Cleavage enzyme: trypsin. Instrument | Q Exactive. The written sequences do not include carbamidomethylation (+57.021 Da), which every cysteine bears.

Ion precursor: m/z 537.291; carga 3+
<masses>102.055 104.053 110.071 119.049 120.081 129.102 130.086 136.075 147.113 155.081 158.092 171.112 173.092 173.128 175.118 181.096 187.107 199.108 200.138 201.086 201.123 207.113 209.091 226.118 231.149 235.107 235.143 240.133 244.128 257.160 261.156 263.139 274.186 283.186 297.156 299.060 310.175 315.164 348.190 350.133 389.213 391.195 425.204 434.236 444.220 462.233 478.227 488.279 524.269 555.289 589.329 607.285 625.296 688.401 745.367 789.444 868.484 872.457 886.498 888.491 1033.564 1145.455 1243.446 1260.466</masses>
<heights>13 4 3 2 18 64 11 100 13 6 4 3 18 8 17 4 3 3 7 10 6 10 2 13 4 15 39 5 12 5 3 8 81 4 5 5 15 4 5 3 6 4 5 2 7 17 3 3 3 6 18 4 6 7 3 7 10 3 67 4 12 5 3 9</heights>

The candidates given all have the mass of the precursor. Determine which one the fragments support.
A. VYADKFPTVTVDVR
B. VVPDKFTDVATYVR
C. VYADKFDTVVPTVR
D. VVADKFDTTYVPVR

VYADKFPTVTVDVR (A). Matches among the b and y ions: 10 for A, 2 for B, 5 for C and 2 for D.

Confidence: 99%
Assignments: 136.075 [Imm-Y], 274.186 [y2], 886.498 [y8], 235.143 [a2], 120.081 [Imm-F], 589.329 [y5], 462.233 [internal ADKF], 175.118 [y1], 235.107 [internal YA], 244.128 [internal DK], 1033.564 [y9], 207.113 [internal YA-CO], 868.484 [y8-H2O], 263.139 [b2], 173.128 [internal TV-CO], 789.444 [y7], 688.401 [y6], 201.123 [internal TV], 389.213 [y3], 257.160 [y2-NH3], 315.164 [internal ADK], 158.092 [y1-NH3], 391.195 [internal DKF], 181.096 [internal PT-H2O], 488.279 [y4], 199.108 [internal PT], 478.227 [internal YADK], 350.133 [internal YAD], 171.112 [internal PT-CO]